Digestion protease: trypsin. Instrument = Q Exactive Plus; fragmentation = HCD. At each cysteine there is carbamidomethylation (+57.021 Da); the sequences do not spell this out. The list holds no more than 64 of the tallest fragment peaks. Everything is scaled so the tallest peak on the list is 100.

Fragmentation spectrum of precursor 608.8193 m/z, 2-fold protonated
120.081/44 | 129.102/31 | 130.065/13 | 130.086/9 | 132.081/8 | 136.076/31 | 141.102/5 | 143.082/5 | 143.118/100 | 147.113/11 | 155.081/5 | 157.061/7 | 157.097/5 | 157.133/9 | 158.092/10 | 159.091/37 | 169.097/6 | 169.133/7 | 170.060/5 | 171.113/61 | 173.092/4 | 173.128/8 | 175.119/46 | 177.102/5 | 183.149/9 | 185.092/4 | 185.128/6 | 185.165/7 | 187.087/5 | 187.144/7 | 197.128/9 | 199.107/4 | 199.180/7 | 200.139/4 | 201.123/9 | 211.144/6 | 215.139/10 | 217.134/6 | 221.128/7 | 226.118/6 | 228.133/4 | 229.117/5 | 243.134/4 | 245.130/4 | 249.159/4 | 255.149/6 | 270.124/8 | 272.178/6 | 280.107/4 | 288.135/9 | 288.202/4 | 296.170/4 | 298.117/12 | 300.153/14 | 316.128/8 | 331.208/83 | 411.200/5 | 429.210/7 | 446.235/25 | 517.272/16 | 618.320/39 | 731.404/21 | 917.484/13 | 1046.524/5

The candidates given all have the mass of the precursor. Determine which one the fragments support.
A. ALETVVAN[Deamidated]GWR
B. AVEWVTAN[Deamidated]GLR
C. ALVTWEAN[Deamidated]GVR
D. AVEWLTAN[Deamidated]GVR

D. Match counts for b and y ions: 2 for A, 7 for B, 5 for C and 10 for D.

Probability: 99%
Assigned peaks:
y1: 175.12
y3: 331.21
y4: 446.24
y5: 517.27
y6: 618.32
y7: 731.40
y8: 917.48
y9: 1046.52
b2: 171.11
b3: 300.15
y1-NH3: 158.09
y4-NH3: 429.21
a2: 143.12
int(GV-CO): 129.10
int(TA-H2O): 155.08
int(GV): 157.10
int(TA): 173.09
int(LT-CO): 187.14
int(LT-H2O): 197.13
int(VE-CO): 201.12
int(LT): 215.14
int(VE): 229.12
int(EW-CO): 288.14
int(EW-H2O): 298.12
int(EW): 316.13
imm. W: 159.09